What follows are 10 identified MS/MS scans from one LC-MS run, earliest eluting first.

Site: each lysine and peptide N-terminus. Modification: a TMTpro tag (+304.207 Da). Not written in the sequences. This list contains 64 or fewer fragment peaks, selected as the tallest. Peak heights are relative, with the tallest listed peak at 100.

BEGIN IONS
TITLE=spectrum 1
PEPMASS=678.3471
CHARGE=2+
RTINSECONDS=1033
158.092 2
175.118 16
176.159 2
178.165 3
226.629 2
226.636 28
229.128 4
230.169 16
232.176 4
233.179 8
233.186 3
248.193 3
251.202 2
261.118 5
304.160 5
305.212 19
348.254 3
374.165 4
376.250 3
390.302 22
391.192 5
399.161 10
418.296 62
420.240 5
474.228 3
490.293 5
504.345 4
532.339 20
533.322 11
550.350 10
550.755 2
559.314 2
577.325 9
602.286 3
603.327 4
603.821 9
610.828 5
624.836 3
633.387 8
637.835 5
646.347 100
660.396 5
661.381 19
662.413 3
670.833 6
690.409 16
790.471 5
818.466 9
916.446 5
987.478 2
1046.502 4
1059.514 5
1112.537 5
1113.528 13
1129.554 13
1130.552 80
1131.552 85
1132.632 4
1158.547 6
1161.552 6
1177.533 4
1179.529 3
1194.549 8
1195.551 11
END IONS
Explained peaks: y1 = 175.118, y2 = 304.160, y3 = 391.192, b1 = 376.250, b2 = 490.293, b3 = 577.325, b4 = 690.409, b5 = 818.466, y1-NH3 = 158.092, y3-NH3 = 374.165, y4-CH4SO = 474.228, y5-CH4SO = 602.286, y8-CH4SO = 916.446, b3-H2O = 559.314, a1 = 348.254, a4 = 662.413, a5 = 790.471, precursor-CH4SO 2+ = 646.347, whole tag = 305.212
Peptide call: ANSLQM[Oxidation]SER 90%
Formula: C48[13C]7H95N15[15N]2O20S
Precursor mass error: -2.9 ppm

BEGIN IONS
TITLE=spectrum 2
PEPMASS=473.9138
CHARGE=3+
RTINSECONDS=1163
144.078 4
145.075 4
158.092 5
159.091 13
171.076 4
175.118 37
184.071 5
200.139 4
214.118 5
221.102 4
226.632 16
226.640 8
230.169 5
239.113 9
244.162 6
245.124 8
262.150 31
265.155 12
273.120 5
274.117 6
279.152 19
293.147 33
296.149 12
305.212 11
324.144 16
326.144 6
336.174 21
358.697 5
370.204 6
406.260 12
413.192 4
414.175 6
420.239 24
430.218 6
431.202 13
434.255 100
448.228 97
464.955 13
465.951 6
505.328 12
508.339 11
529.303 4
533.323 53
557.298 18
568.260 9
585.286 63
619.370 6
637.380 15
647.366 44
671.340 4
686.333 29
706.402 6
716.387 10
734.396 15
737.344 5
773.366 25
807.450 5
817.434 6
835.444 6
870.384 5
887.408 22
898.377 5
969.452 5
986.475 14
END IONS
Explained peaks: y1 = 175.118, y2 = 262.150, y3 = 448.228, y4 = 585.286, y4 2+ = 293.147, y5 = 686.333, y6 = 773.366, y7 = 887.408, y8 = 986.475, b1 = 434.255, b2 = 533.323, b3 = 647.366, b4 = 734.396, b5 = 835.444, y1-NH3 = 158.092, y2-NH3 = 245.124, y3-H2O = 430.218, y3-NH3 = 431.202, y4-NH3 = 568.260, y7-NH3 = 870.384, y8-NH3 = 969.452, b4-H2O = 716.387, b5-H2O = 817.434, a1 = 406.260, a2 = 505.328, a3 = 619.370, a4 = 706.402, a5 = 807.450, VN internal = 214.118, TH-H2O internal = 221.102, TH internal = 239.113, WS internal = 274.117, HW-CO internal = 296.149, HW internal = 324.144, STH internal = 326.144, immonium W = 159.091, whole tag = 305.212
Peptide call: EVNSTHWSR 99%
Formula: C55[13C]7H95N17[15N]2O19
Precursor mass error: -2.2 ppm

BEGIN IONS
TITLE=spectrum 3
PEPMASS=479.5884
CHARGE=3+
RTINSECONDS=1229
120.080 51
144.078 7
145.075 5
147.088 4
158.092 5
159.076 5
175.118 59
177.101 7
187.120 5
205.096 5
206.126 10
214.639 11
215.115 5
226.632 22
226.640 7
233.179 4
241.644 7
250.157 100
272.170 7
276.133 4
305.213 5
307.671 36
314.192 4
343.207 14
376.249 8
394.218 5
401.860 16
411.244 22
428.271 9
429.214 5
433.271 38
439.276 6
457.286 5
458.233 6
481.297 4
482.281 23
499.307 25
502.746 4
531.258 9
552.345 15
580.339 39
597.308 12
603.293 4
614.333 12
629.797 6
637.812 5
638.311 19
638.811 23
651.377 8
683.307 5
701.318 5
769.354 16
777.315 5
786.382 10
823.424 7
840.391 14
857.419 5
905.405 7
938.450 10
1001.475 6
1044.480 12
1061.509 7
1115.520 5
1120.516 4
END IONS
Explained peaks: y1 = 175.118, y7 = 857.419, y7 2+ = 429.214, y8 2+ = 502.746, y9 = 1061.509, y9 2+ = 531.258, b1 = 376.249, b2 = 433.271, b3 = 580.339, y1-NH3 = 158.092, y7-NH3 = 840.391, a3 = 552.345, immonium F = 120.080, whole tag = 305.213
Peptide call: AGFYFDGISR 90%
Formula: C61[13C]7H98N14[15N]2O18
Precursor mass error: +0.9 ppm

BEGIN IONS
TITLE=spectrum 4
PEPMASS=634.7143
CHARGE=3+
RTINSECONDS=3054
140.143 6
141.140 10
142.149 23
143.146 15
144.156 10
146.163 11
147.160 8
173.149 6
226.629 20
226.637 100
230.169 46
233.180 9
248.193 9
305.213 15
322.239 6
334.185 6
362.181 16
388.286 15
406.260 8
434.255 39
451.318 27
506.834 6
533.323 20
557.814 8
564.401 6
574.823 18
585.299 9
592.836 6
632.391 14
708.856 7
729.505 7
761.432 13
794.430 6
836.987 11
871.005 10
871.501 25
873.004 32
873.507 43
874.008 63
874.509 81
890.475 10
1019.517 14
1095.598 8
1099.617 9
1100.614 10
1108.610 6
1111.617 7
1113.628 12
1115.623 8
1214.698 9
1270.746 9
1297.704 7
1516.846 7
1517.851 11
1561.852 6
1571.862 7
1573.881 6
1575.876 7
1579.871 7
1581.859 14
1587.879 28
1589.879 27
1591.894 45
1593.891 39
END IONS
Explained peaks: y1 = 451.318, y3 2+ = 506.834, y5 = 1270.746, b1 = 434.255, b2 = 533.323, b3 = 632.391, b4 = 761.432, b5 = 890.475, b6 = 1019.517, a1 = 406.260, whole tag = 305.213
Peptide call: EVVEEEKK 90%
Formula: C66[13C]21H147N13[15N]6O26
Precursor mass error: -4.2 ppm

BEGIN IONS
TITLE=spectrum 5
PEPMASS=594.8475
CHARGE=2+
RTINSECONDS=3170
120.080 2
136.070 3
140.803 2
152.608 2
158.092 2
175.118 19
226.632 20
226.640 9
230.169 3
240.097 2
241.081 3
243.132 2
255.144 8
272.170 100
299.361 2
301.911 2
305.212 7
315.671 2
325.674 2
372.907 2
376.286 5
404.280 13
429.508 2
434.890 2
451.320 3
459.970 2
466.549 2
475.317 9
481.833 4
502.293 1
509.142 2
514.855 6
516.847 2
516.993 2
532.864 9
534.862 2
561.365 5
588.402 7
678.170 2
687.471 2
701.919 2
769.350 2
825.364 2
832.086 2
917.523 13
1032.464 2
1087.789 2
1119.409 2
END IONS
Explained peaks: y1 = 175.118, y2 = 272.170, b1 = 404.280, b2 = 475.317, b3 = 588.402, b4 = 687.471, b6 = 917.523, y1-NH3 = 158.092, y2-NH3 = 255.144, a1 = 376.286, whole tag = 305.212
Peptide call: VAIVDDPR 99%
Formula: C46[13C]7H90N12[15N]2O16
Precursor mass error: -2.5 ppm

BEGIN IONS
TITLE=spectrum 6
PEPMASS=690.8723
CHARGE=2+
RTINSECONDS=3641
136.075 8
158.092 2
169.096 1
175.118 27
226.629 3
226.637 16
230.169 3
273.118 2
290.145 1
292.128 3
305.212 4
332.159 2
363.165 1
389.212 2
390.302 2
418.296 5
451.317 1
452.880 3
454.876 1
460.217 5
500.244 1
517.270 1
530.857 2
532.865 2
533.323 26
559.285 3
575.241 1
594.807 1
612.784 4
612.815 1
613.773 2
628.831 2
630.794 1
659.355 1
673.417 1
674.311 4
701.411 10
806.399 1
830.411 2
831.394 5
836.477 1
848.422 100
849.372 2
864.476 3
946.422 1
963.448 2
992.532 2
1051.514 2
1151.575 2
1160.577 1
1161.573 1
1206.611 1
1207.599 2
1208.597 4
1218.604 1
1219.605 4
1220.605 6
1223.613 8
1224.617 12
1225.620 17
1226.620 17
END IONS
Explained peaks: y1 = 175.118, y2 = 290.145, y3 = 389.212, y4 = 517.270, y7 = 848.422, y8 = 963.448, b1 = 418.296, b2 = 533.323, b4 = 701.411, b5 = 864.476, b6 = 992.532, y1-NH3 = 158.092, y2-NH3 = 273.118, y4-NH3 = 500.244, y5-NH3 2+ = 332.159, y7-H2O = 830.411, y7-NH3 = 831.394, y8-NH3 = 946.422, a1 = 390.302, a4 = 673.417, a5 = 836.477, PA internal = 169.096, YQ internal = 292.128, AYQ internal = 363.165, PAYQ internal = 460.217, PAYQV internal = 559.285, PAYQVD internal = 674.311, immonium Y = 136.075, whole tag = 305.212
Peptide call: LDPAYQVDR 99%
Formula: C55[13C]7H98N14[15N]2O19
Precursor mass error: -5.0 ppm

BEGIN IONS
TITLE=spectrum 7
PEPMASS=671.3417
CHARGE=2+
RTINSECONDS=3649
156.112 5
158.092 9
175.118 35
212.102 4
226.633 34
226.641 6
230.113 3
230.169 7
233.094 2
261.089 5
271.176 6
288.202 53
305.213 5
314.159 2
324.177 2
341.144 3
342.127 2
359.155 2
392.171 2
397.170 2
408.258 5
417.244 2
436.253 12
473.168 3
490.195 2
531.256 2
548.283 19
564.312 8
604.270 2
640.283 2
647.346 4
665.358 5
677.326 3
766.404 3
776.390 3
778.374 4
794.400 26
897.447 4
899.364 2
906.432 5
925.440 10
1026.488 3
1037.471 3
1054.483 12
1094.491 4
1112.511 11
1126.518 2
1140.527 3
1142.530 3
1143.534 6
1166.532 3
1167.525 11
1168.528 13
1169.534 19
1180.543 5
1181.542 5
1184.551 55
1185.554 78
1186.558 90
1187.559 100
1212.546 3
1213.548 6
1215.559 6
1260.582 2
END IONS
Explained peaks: y1 = 175.118, y2 = 288.202, y3 = 417.244, y4 = 548.283, y5 = 677.326, y6 = 778.374, y7 = 906.432, b1 = 436.253, b2 = 564.312, b3 = 665.358, b4 = 794.400, b5 = 925.440, b6 = 1054.483, y1-NH3 = 158.092, y2-NH3 = 271.176, y4-NH3 = 531.256, b3-H2O = 647.346, b4-H2O = 776.390, a1 = 408.258, a4 = 766.404, a5 = 897.447, a6 = 1026.488, QTE-H2O internal = 341.144, QTE internal = 359.155, QTEM internal = 490.195, whole tag = 305.213
Peptide call: MQTEMELR 99%
Formula: C49[13C]7H97N13[15N]2O18S2
Precursor mass error: -4.8 ppm

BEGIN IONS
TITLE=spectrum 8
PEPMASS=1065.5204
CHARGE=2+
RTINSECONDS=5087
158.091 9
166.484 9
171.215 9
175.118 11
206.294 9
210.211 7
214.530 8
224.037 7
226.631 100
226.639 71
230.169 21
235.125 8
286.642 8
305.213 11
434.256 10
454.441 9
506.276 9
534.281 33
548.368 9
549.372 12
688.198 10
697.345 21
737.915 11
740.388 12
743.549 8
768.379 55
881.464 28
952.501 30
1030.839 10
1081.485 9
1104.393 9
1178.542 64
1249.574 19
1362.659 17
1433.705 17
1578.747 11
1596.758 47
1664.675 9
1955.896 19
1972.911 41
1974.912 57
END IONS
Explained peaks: y1 = 175.118, y4 = 506.276, y10 = 1081.485, y11 = 1178.542, y12 = 1249.574, y13 = 1362.659, y14 = 1433.705, y15 = 1596.758, b3 = 534.281, b4 = 697.345, b5 = 768.379, b6 = 881.464, b7 = 952.501, y1-NH3 = 158.091, y15-H2O = 1578.747, a5 = 740.388, whole tag = 305.213
Peptide call: GGDYALAPGSQSSEMSLR 90%
Formula: C83[13C]7H145N23[15N]2O32S
Precursor mass error: -5.7 ppm

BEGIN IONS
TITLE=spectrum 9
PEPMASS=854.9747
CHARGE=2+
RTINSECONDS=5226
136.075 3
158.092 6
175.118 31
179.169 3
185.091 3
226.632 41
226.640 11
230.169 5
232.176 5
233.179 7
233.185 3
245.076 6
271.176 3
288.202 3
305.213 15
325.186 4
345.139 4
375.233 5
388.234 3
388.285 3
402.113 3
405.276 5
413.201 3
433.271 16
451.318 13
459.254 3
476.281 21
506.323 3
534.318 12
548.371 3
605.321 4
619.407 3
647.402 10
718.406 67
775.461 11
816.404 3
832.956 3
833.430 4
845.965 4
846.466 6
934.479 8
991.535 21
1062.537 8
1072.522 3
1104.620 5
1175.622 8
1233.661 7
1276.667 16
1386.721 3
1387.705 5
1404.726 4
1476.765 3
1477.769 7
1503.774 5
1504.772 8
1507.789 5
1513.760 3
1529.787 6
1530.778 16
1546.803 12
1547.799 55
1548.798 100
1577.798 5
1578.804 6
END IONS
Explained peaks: y1 = 175.118, y2 = 288.202, y3 = 375.233, y4 = 476.281, y5 = 605.321, y6 = 718.406, y7 = 833.430, y8 = 934.479, y9 = 1062.537, y10 = 1175.622, y11 = 1276.667, b1 = 433.271, b2 = 534.318, b3 = 647.402, b4 = 775.461, b6 = 991.535, b7 = 1104.620, b8 = 1233.661, y1-NH3 = 158.092, y2-NH3 = 271.176, y4-NH3 = 459.254, y7-NH3 = 816.404, a1 = 405.276, a2 = 506.323, a3 = 619.407, precursor-H2O 2+ = 845.965, QTD internal = 345.139, whole tag = 305.213, precursor-H2O 2+ 13C = 846.466
Peptide call: QTLQTDLETSIR 90%
Formula: C66[13C]7H126N18[15N]2O26
Precursor mass error: +1.2 ppm

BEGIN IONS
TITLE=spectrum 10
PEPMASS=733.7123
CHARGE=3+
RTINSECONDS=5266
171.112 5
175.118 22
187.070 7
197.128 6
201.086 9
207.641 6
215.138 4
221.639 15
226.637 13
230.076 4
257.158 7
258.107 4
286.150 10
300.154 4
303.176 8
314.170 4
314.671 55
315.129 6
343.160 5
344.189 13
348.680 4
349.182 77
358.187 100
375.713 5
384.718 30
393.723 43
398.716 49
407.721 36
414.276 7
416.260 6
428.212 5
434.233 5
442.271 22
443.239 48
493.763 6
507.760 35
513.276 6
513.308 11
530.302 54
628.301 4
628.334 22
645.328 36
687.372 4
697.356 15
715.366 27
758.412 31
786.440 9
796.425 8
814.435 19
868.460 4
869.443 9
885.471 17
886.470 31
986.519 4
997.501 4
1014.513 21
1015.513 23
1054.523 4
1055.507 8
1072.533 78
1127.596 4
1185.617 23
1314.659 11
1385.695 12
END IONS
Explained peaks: y1 = 175.118, y2 = 303.176, y3 = 416.260, y4 = 530.302, y5 = 645.328, y6 = 758.412, y7 = 886.470, y8 = 1015.513, y9 = 1072.533, y10 = 1185.617, y11 = 1314.659, y12 = 1385.695, b1 = 442.271, b1 2+ = 221.639, b2 = 513.308, b2 2+ = 257.158, b3 = 628.334, b3 2+ = 314.671, b4 = 715.366, b4 2+ = 358.187, b5 = 814.435, b5 2+ = 407.721, b6 = 885.471, b6 2+ = 443.239, b7 = 1014.513, b7 2+ = 507.760, b8 = 1127.596, y2-NH3 = 286.150, y4-NH3 = 513.276, y5-NH3 = 628.301, y7-H2O = 868.460, y7-NH3 = 869.443, y8-H2O = 997.501, y9-H2O = 1054.523, y9-NH3 = 1055.507, b4-H2O = 697.356, b4-H2O 2+ = 349.182, b5-H2O = 796.425, b5-H2O 2+ = 398.716, b6-H2O 2+ = 434.233, a1 = 414.276, a4 = 687.372, a5 = 786.440, a7 = 986.519, VA internal = 171.112, AD internal = 187.070, AE internal = 201.086, DN internal = 230.076, EQ internal = 258.107, VAE internal = 300.154, AEL internal = 314.170, GEQ internal = 315.129, IDN internal = 343.160, LGEQ internal = 428.212
Peptide call: HADSVAELGEQIDNLQR 99%
Formula: C86[13C]7H152N26[15N]2O33
Precursor mass error: -4.6 ppm

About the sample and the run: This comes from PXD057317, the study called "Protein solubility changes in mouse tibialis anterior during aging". Biological source: Mus musculus. Sample details: material: tibialis anterior muscle; fraction: 54. Proteins were cut into peptides with trypsin. Instrument used: Orbitrap Exploris 480. Fragmentation used: HCD.